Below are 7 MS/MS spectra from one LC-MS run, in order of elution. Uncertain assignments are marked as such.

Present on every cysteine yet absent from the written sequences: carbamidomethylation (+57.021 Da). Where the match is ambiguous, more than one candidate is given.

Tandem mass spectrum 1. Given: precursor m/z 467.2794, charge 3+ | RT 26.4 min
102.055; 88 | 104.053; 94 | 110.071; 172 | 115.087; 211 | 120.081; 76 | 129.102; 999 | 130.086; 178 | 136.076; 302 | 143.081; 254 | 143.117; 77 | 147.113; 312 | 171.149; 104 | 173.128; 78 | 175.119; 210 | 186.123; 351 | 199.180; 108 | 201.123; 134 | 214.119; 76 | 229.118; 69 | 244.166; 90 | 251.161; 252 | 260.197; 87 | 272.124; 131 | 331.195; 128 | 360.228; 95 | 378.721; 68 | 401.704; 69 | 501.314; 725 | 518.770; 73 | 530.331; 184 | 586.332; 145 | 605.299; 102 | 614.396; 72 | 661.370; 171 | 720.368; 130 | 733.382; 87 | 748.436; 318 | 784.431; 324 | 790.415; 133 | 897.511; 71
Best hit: LIDRNTAIPTKR as its M+2 isotope (0.75)
Peak assignments: {"501.314": "y4", "784.431": "b7", "251.161": "y4++", "175.119": "y1", "586.332": "y10++", "199.180": "a2", "614.396": "y5", "897.511": "b8"}

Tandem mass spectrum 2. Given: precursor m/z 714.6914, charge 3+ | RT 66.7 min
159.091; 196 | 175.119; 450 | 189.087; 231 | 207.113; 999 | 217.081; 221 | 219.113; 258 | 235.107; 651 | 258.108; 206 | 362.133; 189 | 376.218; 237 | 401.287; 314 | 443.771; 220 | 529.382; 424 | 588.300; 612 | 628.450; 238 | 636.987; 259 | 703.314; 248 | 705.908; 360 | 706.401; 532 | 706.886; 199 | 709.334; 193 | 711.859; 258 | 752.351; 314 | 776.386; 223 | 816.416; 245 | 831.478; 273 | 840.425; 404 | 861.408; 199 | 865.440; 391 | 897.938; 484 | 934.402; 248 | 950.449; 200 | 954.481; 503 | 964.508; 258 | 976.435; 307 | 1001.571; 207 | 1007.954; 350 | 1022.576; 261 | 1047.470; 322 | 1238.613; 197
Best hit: none found

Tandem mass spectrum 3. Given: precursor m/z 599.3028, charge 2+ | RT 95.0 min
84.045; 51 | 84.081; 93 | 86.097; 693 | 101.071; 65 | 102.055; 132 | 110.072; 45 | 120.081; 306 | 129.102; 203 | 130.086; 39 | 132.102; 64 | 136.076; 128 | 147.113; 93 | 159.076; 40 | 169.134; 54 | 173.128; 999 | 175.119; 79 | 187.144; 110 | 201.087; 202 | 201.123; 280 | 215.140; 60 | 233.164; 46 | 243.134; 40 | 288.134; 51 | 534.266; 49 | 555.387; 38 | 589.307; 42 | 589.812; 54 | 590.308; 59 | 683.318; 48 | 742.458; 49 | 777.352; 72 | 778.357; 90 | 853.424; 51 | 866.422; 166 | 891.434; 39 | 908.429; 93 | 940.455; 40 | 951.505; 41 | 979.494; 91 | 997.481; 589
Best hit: TVGSGIVTEIEA + a sodium ion in place of a proton (+21.982 Da) (site open) (0.90)
Peak assignments: {"173.128": "a2", "86.097": "imm. L/I", "997.481": "y10", "201.123": "b2", "201.087": "y2-H2O", "866.422": "b9", "102.055": "imm. E", "979.494": "b10", "215.140": "internal-IE-CO", "853.424": "y8", "84.045": "imm. E-H2O", "683.318": "y6", "951.505": "a10", "243.134": "internal-IE", "940.455": "y9"}

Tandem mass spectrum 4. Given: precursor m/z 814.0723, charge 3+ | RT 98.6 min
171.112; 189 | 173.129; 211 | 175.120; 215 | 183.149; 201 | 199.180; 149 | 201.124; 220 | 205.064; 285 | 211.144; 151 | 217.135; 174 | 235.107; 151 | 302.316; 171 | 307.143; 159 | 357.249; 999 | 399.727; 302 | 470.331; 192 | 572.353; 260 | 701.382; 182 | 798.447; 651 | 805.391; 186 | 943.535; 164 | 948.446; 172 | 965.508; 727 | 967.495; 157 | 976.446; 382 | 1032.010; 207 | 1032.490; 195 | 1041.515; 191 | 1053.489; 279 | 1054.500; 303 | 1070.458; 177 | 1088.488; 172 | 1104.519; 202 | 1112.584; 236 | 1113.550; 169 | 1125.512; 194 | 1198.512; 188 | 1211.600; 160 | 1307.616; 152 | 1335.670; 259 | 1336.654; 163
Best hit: TPMHITEMEQKFPEAFVQFK as its M+2 isotope (0.60)
Peak assignments: {"965.508": "y8", "1112.584": "y9", "171.112": "a2", "1198.512": "b10", "1070.458": "b9"}

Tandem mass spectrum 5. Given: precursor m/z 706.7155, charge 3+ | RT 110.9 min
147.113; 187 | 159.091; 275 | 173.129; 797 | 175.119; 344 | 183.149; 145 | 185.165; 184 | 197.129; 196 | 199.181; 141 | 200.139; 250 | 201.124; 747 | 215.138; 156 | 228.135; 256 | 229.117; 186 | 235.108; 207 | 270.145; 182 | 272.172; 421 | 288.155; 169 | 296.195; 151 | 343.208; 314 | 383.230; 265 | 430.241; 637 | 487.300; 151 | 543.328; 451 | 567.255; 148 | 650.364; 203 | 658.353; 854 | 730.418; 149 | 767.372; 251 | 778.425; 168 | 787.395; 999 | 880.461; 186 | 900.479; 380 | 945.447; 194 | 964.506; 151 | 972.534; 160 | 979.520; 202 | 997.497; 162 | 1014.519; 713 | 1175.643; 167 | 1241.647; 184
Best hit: TVSLLAGSFGGINLEDISAPR as its M+1 isotope (0.99)
Peak assignments: {"787.395": "y7", "658.353": "y6", "173.129": "a2", "201.124": "b2", "1014.519": "y9", "430.241": "y4", "543.328": "y5", "272.172": "y2", "900.479": "y8", "175.119": "y1", "343.208": "y3", "383.230": "b4-H2O", "228.135": "internal-IN", "200.139": "internal-IN-CO", "235.108": "internal-SF", "229.117": "internal-DI", "1241.647": "y12", "270.145": "b3-H2O", "288.155": "b3", "997.497": "y9-NH3"}

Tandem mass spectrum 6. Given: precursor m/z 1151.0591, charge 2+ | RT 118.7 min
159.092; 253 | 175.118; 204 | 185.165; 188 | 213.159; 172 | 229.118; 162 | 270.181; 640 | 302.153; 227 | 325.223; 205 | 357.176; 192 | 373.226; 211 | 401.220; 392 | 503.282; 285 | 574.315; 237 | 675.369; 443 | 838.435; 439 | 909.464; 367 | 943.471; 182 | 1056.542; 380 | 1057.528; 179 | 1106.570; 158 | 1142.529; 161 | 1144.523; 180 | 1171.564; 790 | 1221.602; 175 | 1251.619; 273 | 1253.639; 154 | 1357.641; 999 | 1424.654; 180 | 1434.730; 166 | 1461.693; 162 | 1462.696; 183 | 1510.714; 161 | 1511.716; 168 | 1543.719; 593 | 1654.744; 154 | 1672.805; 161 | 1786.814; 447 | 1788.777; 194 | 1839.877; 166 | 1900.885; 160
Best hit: VLGMIDQWW[Oxidation]DFAFTAGDAIK as its M+1 isotope (0.65)
Peak assignments: {"1357.641": "y12", "270.181": "b3", "1543.719": "y13", "1786.814": "y15", "675.369": "y7", "401.220": "b4", "503.282": "y5", "159.092": "imm. W", "574.315": "y6", "302.153": "internal-LGM", "373.226": "a4", "357.176": "internal-IDQ", "185.165": "a2", "943.471": "b8", "213.159": "b2", "229.118": "internal-ID", "1654.744": "y14-NH3"}

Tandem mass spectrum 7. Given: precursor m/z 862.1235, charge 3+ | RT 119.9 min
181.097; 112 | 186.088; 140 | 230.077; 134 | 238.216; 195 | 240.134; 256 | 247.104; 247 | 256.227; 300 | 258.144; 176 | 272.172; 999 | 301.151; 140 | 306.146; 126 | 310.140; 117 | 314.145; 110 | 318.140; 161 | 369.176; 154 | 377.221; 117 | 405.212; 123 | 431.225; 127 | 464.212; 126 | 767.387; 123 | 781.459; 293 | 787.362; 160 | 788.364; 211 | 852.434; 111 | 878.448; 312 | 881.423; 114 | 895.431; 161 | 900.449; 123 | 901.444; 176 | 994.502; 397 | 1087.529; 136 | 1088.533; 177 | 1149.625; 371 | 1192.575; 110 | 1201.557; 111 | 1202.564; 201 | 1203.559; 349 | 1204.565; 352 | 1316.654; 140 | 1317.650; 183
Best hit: IPFFNFEVPTELPGVDPAILDPR as its M+1 isotope (0.60)
Peak assignments: {"272.172": "y2", "994.502": "b8", "1149.625": "y11", "781.459": "y7", "895.431": "b7", "369.176": "internal-PGVD"}

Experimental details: Protein digestion was performed with trypsin.